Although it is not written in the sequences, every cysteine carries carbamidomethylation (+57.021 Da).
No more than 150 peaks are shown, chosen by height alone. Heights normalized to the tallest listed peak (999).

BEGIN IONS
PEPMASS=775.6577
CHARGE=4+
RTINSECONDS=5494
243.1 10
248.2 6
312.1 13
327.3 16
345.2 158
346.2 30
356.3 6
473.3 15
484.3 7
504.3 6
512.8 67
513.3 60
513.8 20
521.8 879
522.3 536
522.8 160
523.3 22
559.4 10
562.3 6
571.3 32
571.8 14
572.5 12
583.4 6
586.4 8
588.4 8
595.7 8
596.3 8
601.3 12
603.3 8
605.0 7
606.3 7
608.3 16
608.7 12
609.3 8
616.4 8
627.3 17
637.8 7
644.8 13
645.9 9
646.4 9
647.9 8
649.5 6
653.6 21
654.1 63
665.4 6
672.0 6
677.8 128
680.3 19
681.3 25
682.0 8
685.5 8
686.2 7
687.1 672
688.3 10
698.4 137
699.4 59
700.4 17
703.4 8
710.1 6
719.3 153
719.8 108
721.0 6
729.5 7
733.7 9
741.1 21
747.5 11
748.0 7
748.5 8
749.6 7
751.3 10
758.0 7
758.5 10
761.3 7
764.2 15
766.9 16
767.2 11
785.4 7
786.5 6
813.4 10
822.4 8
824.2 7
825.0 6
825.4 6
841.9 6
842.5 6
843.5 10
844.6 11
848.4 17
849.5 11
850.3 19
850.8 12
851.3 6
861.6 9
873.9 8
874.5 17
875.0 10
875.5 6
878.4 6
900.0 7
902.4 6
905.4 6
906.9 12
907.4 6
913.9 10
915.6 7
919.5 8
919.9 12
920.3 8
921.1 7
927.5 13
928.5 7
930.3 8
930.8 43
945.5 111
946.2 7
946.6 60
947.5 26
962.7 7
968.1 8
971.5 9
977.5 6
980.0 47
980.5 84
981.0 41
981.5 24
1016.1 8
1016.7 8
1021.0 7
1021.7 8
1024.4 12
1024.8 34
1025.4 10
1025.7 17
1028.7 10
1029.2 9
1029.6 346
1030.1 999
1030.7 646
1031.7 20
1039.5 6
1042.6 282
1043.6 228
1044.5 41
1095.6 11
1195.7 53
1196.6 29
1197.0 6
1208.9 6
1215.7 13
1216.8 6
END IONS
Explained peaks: 345.2 (y3), 945.5 (y9), 1042.6 (y10), 521.8 (y10²⁺), 571.3 (y11²⁺), 980.5 (b17²⁺), 1029.6 (b18²⁺), 687.1 (b18³⁺), 719.3 (b19³⁺), 1043.6 (y10+i)
Matches: {"TPLPDQVVIHDPKEELFVPPTTSVDPTK": "90%"}
Modified residues: none | Molecular formula: C141H223N33O45 | Monoisotopic mass: 3098.6176 Da | Matched intensity: 39% | Cleavages seen: 4 of 27 | From protein: 40S ribosomal protein S3 (AB1Y20_010291, A0AB34K8H5) | Protein's organism: Prymnesium parvum | Neutral mass: 3098.602 Da | Residues whose order the peaks leave open: T1-F17, P20-D25, P26-K28

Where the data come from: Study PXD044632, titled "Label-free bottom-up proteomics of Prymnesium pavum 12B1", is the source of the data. Taxon: Prymnesium parvum. The protease here was trypsin. Setup: Orbitrap Fusion, CID. Fragment masses are of low resolution, good to about 0.5 m/z.